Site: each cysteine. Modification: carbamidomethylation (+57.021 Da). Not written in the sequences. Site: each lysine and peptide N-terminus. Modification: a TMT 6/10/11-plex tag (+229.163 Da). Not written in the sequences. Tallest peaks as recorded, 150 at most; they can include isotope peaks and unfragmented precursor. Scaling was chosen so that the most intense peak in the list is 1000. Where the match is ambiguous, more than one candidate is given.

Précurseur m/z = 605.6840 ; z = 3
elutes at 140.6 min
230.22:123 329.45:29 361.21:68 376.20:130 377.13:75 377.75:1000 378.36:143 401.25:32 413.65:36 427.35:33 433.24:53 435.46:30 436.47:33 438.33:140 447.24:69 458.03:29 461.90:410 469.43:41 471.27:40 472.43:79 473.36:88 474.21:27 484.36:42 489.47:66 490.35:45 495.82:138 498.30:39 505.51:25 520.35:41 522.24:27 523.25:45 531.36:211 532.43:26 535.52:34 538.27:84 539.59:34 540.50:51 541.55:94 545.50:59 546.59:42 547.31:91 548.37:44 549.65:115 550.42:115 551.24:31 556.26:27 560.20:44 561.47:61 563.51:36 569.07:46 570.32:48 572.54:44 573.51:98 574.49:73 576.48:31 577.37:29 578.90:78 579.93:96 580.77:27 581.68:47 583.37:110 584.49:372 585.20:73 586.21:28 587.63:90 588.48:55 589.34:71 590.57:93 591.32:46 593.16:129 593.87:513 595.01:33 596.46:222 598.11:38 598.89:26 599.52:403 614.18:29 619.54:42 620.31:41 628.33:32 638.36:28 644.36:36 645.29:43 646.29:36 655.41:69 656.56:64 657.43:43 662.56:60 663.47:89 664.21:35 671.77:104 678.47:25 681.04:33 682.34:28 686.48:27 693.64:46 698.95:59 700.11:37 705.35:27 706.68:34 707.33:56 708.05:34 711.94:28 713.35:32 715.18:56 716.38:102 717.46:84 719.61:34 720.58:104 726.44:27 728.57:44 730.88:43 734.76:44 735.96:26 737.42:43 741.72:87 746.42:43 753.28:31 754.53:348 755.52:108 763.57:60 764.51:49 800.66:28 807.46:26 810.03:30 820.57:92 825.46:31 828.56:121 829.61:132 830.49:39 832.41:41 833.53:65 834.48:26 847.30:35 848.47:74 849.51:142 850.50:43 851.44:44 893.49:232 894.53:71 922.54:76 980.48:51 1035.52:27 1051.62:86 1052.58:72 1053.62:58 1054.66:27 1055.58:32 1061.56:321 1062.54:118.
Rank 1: ISSQTFPAPPSPK, high
PTMs: only the fixed ones
Molecular formula: C78[13C]8H137N17[15N]2O23
Monoisotopic mass: 1814.0344 Da
Error: -2.3 ppm
Explained intensity: 32%
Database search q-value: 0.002
Protein's organism: Rattus norvegicus
Observed mass: 1814.030 Da
Stretches of unproven order: I1-Q4, P10-S11
Interpreted peaks: y1 at 376.20 | y5 2+ at 377.75 | b6-H2O 2+ at 438.33 | y7 2+ at 461.90 | y2 at 473.36 | y2 13C at 474.21 | b7 2+ at 495.82 | b8 2+ at 531.36 | b9 2+ at 579.93 | b4 at 645.29 | b11 2+ at 671.77 | b12 2+ at 720.58 | b5 at 746.42 | y5 at 754.53 | y5 13C at 755.52 | y6 at 825.46 | b6 at 893.49 | b6 13C at 894.53 | y7 at 922.54 | b8 at 1061.56 | b8 13C at 1062.54

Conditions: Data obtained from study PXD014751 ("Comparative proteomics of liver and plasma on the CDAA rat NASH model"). Sample origin: Rattus norvegicus. Conditions of this sample: strain: Han Wistar (RjHan:WI); time: 12 weeks on diet; diet: CDAA and CSAA animals mixed in one TMT plex. The protease here was trypsin. Data were collected with CID fragmentation on Orbitrap Fusion Lumos. Expect fragment mass errors of up to 0.5 m/z.